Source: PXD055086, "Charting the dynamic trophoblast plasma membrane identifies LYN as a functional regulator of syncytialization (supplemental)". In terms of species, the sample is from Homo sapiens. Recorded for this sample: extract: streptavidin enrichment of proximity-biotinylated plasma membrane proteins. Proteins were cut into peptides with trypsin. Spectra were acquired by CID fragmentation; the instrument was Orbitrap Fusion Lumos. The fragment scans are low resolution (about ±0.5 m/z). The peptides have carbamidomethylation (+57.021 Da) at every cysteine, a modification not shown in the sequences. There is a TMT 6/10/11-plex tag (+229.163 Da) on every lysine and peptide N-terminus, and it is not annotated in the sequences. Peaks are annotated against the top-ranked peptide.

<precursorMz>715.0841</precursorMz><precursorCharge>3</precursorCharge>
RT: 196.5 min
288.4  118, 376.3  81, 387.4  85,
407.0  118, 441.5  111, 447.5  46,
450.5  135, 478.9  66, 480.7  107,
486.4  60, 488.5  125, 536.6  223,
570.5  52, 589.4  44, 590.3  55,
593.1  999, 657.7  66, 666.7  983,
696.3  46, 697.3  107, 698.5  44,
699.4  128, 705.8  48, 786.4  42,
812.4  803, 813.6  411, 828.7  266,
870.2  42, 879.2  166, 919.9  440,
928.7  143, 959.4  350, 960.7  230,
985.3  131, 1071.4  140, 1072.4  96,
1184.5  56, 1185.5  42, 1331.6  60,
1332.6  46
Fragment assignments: 288.4 (y2+ +IR), 387.4 (y3+ +V), 488.5 (y4+ +T), 812.4 (y7+ +PNL), 407.0 (y7++), 959.4 (y8+ +F), 480.7 (y8++), 570.5 (b4+), 699.4 (b5+ +E), 786.4 (b6+ +S), 450.5 (b7++ +L), 478.9 (b8++ +G), 1071.4 (b9+ +D), 1184.5 (b10+ +L), 593.1 (b10++), 1331.6 (b11+ +F), 666.7 (b11++), 828.7 (b14++ +PNL), 879.2 (b15++ +T), 928.7 (b16++ +V), 985.3 (b17++ +I), 697.3 (y6-H2O+), 705.8 (b12-H2O++), 919.9 (b16-H2O++), 536.6 (b9++ or y9++), 813.6 (y7+ isotope), 1072.4 (b9+ isotope), 1185.5 (b10+ isotope), 1332.6 (b11+ isotope)
Best hit: VAGLESLGDLFPNLTVIR, probability 0.99
Modifications: only the fixed ones | Formula: C95[13C]4H164N23[15N]O28 | Precursor mass error: +2.5 ppm | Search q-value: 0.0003 | Measured neutral mass: 2142.230 Da | Stretches of unproven order: V1-L4, P12-L14